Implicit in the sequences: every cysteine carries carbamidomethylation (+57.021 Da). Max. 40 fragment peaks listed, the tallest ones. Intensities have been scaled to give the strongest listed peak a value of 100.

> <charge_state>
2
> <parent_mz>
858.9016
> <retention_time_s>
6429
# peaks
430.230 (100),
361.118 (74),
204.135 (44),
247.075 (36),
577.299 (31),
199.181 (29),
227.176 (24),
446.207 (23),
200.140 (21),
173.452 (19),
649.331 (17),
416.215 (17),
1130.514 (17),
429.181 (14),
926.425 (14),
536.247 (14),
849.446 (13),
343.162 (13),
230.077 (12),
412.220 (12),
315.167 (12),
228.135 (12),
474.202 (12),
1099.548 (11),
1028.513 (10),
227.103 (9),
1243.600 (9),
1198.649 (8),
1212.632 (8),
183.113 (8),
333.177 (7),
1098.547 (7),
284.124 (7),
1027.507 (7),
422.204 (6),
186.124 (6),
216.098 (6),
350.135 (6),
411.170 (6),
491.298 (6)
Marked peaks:
| m/z | ion |
|---|---|
| 204.135 | y2 +GK |
| 333.177 | y3 +E |
| 430.230 | y4 +P |
| 577.299 | y5 +F |
| 926.425 | y8 +GYE |
| 1130.514 | y10 +GF |
| 1243.600 | y11 +L |
| 247.075 | b2 +MD |
| 361.118 | b3 +N |
| 474.202 | b4 +I |
| 186.124 | y2-H2O |
| 315.167 | y3-H2O |
| 412.220 | y4-H2O |
| 446.207 | a4 |
| 199.181 | internal-IL-CO |
| 200.140 | internal-NI-CO |
| 227.103 | internal-PE |
| 227.176 | internal-IL |
| 228.135 | internal-NI |
| 230.077 | internal-DN |
| 284.124 | internal-PEG |
| 343.162 | internal-DNI |
| 350.135 | internal-GYE |
Ranked matches: {"MDNILGFGYEFPEGK": "99%"}
Mods: none; Theoretical neutral mass: 1715.7865 Da; Matched intensity: 75%; Backbone bonds with an ion: 9 of 14; Organism: Fusobacterium nucleatum; Precursor neutral mass: 1715.789 Da

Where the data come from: Organism(s): Fusobacterium nucleatum subsp. nucleatum ATCC 23726. Sample details: strain: ATCC 23726; material: cells; genome: NZ_CP028109.1. The protein sample was treated with trypsin for digestion. Fragment spectra were generated by HCD and measured on Orbitrap Fusion.